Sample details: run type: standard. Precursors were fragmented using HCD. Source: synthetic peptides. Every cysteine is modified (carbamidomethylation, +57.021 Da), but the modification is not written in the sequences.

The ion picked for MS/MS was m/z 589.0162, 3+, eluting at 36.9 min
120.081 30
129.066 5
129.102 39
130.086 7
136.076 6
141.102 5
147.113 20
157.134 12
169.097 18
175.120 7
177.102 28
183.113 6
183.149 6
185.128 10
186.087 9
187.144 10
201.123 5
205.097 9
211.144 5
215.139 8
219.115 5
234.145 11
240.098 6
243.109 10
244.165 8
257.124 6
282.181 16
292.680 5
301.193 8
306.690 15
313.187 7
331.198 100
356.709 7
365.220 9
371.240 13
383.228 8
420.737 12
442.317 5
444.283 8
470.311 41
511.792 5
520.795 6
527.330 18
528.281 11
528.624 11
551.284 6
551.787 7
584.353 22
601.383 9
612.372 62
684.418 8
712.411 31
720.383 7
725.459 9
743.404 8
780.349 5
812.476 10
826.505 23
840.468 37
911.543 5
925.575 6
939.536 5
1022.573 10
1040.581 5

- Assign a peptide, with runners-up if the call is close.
  1. RTLVGGQQVTLPAIPSK (prob. 99%)

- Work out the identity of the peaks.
  129.102 [y1-H2O], 130.086 [y1-NH3], 141.102 [internal-PA-CO], 147.113 [y1], 157.134 [internal-AI-CO], 169.097 [internal-PA], 183.113 [internal-VT-H2O], 183.149 [internal-LP-CO], 185.128 [internal-AI], 186.087 [internal-GQ], 187.144 [internal-TL-CO], 201.123 [internal-VT], 211.144 [internal-LP], 215.139 [internal-TL], 234.145 [y2], 243.109 [internal-GGQ], 257.124 [internal-QQ], 282.181 [internal-LPA], 292.680 [b6^2], 306.690 [y6^2], 313.187 [y3-H2O], 331.198 [y3], 356.709 [b7^2], 371.240 [b3], 383.228 [internal-TLPA], 420.737 [b8^2], 442.317 [a4], 444.283 [y4], 470.311 [b4], 511.792 [b10-H2O^2], 520.795 [b10^2], 527.330 [b5], 584.353 [b6], 612.372 [y6], 684.418 [a7], 712.411 [b7], 725.459 [y7], 812.476 [a8], 826.505 [y8], 840.468 [b8], 911.543 [a9], 925.575 [y9], 939.536 [b9], 1022.573 [b10-H2O], 1040.581 [b10]

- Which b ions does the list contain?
  b3, b4, b5, b6, b7, b8, b9 and b10.

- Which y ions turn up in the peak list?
  y1, y2, y3, y4, y6, y7, y8 and y9.

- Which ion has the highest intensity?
  m/z 331.198 is labelled y3, which refers to the last 3 residues (PSK), charge 1+.